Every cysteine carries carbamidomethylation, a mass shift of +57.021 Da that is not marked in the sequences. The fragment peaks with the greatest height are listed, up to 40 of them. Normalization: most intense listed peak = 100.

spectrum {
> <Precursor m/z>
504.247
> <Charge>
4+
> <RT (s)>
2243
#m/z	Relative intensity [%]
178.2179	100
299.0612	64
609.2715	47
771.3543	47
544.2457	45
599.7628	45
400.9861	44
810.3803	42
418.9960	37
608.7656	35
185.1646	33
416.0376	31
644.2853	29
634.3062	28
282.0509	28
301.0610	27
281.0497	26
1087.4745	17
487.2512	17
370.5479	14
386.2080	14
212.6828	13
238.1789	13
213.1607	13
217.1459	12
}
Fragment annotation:
mz,ion
634.31,y5
771.35,y6 +H
1087.47,y9 +GCV
544.25,y9(2+)
608.77,y10(2+) +E
644.29,y11(2+) +A
213.16,b2 +VL
386.21,y3-H2O
487.25,y4-H2O
599.76,y10-H2O(2+)
185.16,a2
609.27,y10(2+)+i
First choice: VLK(+114.04)GNTAEGCVHETQEK, very likely
Molecular formula: C82H136N26O31S
Monoisotopic mass: 2012.9586 Da
Bond coverage: 6 of 16
Observed mass: 2012.959 Da
Order not shown by the fragments: V1-L2, K3-T6, G9-V11, E13-K17

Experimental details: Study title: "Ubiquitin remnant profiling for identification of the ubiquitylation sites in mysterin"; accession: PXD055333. Derived from Homo sapiens. The peptides result from digestion with trypsin. Recorded with HCD fragmentation (instrument: Orbitrap Fusion Lumos).